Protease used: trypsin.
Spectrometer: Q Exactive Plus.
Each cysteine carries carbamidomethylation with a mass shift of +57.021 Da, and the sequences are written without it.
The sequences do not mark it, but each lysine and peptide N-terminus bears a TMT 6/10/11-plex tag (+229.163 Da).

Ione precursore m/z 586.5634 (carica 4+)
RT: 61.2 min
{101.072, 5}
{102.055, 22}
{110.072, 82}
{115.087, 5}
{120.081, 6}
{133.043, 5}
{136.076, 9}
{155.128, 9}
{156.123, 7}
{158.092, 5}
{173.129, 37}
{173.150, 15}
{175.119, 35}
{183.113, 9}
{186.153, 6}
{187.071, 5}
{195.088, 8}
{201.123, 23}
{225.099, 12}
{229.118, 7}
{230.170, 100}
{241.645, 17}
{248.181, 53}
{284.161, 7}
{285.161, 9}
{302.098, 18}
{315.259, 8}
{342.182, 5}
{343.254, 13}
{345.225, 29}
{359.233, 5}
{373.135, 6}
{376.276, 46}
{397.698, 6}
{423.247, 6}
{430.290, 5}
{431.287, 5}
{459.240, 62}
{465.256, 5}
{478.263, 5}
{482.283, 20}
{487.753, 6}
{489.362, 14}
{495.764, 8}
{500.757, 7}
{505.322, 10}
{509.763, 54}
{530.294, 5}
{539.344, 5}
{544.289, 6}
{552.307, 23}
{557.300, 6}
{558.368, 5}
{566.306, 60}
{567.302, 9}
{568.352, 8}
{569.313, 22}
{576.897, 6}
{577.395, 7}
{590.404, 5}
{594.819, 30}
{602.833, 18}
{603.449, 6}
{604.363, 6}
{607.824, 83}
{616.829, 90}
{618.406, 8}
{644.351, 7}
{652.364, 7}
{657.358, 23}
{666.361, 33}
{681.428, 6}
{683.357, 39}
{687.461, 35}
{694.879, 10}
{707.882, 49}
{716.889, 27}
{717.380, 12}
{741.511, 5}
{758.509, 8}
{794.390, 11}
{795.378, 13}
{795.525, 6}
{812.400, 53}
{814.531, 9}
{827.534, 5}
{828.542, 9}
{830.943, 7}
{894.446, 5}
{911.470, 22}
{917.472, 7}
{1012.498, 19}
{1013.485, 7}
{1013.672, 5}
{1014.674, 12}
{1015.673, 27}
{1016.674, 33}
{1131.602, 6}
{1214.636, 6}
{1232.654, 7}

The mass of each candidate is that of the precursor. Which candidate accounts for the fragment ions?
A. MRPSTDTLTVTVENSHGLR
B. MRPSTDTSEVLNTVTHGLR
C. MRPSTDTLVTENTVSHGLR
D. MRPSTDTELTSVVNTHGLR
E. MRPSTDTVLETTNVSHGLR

A. Ion types: b and y; matched: 20 for A, 7 for B, 13 for C, 7 for D and 9 for E.

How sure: secure
Marked peaks:
imm. E: 102.055
imm. H: 110.072
y1-NH3: 158.092
internal-TV-CO: 173.129
y1: 175.119
internal-TV-H2O: 183.113
internal-HG: 195.088
internal-TV: 201.123
internal-SH: 225.099
internal-VE: 229.118
whole tag: 230.170
y4^2: 241.645
y5^2: 285.161
y6^2: 342.182
y3: 345.225
y7-H2O^2: 397.698
b6^2: 459.240
y4-NH3: 465.256
y4: 482.283
b7-H2O^2: 500.757
b7^2: 509.763
b8-H2O^2: 557.300
b8^2: 566.306
y5: 569.313
b9-H2O^2: 607.824
b9^2: 616.829
b10-H2O^2: 657.358
b10^2: 666.361
y6: 683.357
b11-H2O^2: 707.882
b11^2: 716.889
y7-H2O: 794.390
y7-NH3: 795.378
y7: 812.400
b13^2: 830.943
y8-NH3: 894.446
y8: 911.470
b6: 917.472
b8: 1131.602
b9-H2O: 1214.636
b9: 1232.654